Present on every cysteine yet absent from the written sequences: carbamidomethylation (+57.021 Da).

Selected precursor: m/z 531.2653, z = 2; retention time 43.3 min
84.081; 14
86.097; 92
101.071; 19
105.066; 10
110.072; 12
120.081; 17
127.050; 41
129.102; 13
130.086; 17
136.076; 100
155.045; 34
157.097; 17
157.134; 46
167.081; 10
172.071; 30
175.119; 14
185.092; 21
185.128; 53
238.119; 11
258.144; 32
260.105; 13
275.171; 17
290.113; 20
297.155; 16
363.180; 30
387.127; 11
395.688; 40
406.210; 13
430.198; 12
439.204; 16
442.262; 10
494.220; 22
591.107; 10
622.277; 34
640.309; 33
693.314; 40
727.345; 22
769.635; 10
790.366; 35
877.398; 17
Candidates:
* LASPAQMGMR (99%)
Modified residues: none
Theoretical neutral mass: 1060.5158 Da
Precursor mass error: +0.3 ppm
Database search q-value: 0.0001
Precursor neutral mass: 1060.516 Da
Order taken from the database: L1-A2, G8-M9
Assigned peaks:
84.081; 14 unknown
86.097; 92 imm(L/I)
101.071; 19 imm(Q)
105.066; 10 unknown
110.072; 12 unknown
120.081; 17 unknown
127.050; 41 unknown
129.102; 13 unknown
130.086; 17 unknown
136.076; 100 unknown
155.045; 34 unknown
157.097; 17 SP-CO internal
157.134; 46 a2
167.081; 10 SP-H2O internal
172.071; 30 unknown
175.119; 14 y1
185.092; 21 SP internal
185.128; 53 b2
238.119; 11 unknown
258.144; 32 unknown
260.105; 13 QM internal
275.171; 17 unknown
290.113; 20 unknown
297.155; 16 PAQ internal
363.180; 30 y3
387.127; 11 unknown
395.688; 40 y7^2
406.210; 13 unknown
430.198; 12 y8-H2O^2
439.204; 16 y8^2
442.262; 10 unknown
494.220; 22 y4
591.107; 10 unknown
622.277; 34 y5
640.309; 33 unknown
693.314; 40 y6
727.345; 22 unknown
769.635; 10 unknown
790.366; 35 y7
877.398; 17 y8

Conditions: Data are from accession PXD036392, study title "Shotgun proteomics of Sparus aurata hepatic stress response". The biological source of the sample is Sparus aurata. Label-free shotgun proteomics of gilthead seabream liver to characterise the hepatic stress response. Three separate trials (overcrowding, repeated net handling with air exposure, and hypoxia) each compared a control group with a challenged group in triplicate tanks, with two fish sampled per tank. Conditions of this sample: material: liver; trial: net handling; time: 45 days. Enzyme: trypsin. The experiment used Q Exactive as its mass spectrometer.